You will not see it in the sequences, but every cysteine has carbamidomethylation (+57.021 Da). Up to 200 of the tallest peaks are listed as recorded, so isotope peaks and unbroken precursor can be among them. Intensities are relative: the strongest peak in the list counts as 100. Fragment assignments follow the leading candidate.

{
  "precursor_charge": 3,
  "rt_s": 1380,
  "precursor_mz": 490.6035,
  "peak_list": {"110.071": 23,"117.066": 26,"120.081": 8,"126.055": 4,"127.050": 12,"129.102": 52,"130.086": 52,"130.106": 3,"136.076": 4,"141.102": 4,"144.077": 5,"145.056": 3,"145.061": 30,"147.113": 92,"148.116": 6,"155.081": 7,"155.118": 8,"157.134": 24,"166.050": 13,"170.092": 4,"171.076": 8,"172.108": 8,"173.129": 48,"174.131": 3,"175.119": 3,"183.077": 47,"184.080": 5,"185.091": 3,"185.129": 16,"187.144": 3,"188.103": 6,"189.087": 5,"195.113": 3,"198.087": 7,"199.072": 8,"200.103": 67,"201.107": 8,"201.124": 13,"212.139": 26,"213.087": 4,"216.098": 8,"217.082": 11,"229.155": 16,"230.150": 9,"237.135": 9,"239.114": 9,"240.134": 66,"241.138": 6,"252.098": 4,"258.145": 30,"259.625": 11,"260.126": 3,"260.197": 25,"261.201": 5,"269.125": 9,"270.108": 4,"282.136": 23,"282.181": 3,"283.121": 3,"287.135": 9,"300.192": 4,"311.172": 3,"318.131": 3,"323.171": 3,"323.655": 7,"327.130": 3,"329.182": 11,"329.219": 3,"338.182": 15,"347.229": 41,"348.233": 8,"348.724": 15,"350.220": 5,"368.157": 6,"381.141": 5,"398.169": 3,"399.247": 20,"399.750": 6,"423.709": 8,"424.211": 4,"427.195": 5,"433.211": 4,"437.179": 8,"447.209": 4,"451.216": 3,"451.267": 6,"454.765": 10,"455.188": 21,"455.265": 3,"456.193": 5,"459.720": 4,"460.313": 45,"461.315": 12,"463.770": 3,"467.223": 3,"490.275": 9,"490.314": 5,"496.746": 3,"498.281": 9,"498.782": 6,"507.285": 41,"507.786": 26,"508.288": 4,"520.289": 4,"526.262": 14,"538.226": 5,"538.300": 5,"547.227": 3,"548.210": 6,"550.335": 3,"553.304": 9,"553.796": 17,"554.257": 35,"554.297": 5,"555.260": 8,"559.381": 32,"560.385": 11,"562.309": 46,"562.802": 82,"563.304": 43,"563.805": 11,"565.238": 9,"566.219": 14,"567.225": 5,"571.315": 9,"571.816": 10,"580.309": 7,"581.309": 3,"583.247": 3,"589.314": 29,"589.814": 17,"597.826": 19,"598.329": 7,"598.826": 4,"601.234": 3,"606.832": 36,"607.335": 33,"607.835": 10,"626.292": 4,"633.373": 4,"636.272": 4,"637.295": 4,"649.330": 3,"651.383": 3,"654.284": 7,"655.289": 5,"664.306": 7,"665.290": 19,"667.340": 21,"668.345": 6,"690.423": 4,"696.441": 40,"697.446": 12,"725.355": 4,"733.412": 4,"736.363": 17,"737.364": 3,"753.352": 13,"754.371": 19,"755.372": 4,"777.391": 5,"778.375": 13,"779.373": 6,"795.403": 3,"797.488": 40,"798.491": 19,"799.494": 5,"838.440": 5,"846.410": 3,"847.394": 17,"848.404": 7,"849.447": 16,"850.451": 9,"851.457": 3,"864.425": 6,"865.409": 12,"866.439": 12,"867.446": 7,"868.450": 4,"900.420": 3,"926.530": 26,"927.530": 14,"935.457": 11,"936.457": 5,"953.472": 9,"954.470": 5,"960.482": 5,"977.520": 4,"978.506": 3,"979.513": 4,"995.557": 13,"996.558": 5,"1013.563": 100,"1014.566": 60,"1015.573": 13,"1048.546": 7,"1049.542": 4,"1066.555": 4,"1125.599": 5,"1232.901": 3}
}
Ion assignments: {"147.113": "y1 +K", "260.197": "y2 +I", "347.229": "y3 +S", "460.313": "y4 +L", "559.381": "y5 +V", "696.441": "y6 +H", "348.724": "y6^2+", "797.488": "y7 +T", "399.247": "y7^2+", "926.530": "y8 +E", "463.770": "y8^2+", "1013.563": "y9 +S", "507.285": "y9^2+", "571.315": "y10^2+ +Q", "606.832": "y11^2+ +A", "145.061": "b2 +GS", "258.145": "b3 +I", "329.182": "b4 +A", "129.102": "y1-H2O", "130.086": "y1-NH3", "329.219": "y3-H2O", "454.765": "y8-H2O^2+", "995.557": "y9-H2O", "498.281": "y9-H2O^2+", "562.309": "y10-H2O^2+", "562.802": "y10-NH3^2+", "597.826": "y11-H2O^2+", "127.050": "b2-H2O", "240.134": "b3-H2O", "311.172": "b4-H2O", "526.262": "b6-H2O", "447.209": "b9-H2O^2+", "496.746": "b10-H2O^2+", "117.066": "a2", "230.150": "a3", "157.134": "int(IA-CO)", "172.108": "int(AQ-CO)", "173.129": "int(SI-CO)", "185.129": "int(IA)", "188.103": "int(QS-CO)", "189.087": "int(SE-CO)", "198.087": "int(QS-H2O)", "199.072": "int(SE-H2O)", "200.103": "int(AQ)", "201.124": "int(SI)", "216.098": "int(QS)", "217.082": "int(SE)", "237.135": "int(HV)", "239.114": "int(TH)", "269.125": "int(AQS-H2O)", "282.181": "int(VLS-H2O)", "287.135": "int(AQS)", "300.192": "int(VLS)", "318.131": "int(SET)", "338.182": "int(THV)", "350.220": "int(HVL)", "368.157": "int(ETH)", "451.267": "int(THVL)", "455.188": "int(SETH)", "467.223": "int(ETHV)", "110.071": "imm H", "130.106": "y1-H2O M+1", "148.116": "y1 M+1", "174.131": "int(SI-CO) M+1", "201.107": "int(AQ) M+1", "241.138": "b3-H2O M+1", "261.201": "y2 M+1", "348.233": "y3 M+1", "399.750": "y7^2+ M+1", "455.265": "y8-H2O^2+ M+1", "456.193": "int(SETH) M+1", "461.315": "y4 M+1", "498.782": "y9-H2O^2+ M+1", "507.786": "y9^2+ M+1", "508.288": "y9^2+ M+2", "560.385": "y5 M+1", "563.304": "y10-NH3^2+ M+1", "563.805": "y10-NH3^2+ M+2", "571.816": "y10^2+ M+1", "598.329": "y11-H2O^2+ M+1", "598.826": "y11-H2O^2+ M+2", "607.335": "y11^2+ M+1", "607.835": "y11^2+ M+2", "697.446": "y6 M+1", "798.491": "y7 M+1", "799.494": "y7 M+2", "927.530": "y8 M+1", "996.558": "y9-H2O M+1", "1014.566": "y9 M+1", "1015.573": "y9 M+2"}
Putative peptide: GSIAQSETHVLSIK
ID confidence: near certain
Mods: none; Chemical formula: C63H108N18O22; Calculated mass: 1468.7886 Da; Precursor mass error: +0.1 ppm; Intensity explained: 68%; Backbone bonds with an ion: 12 of 13

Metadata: Cleaved with trypsin. The instrument used was Q Exactive.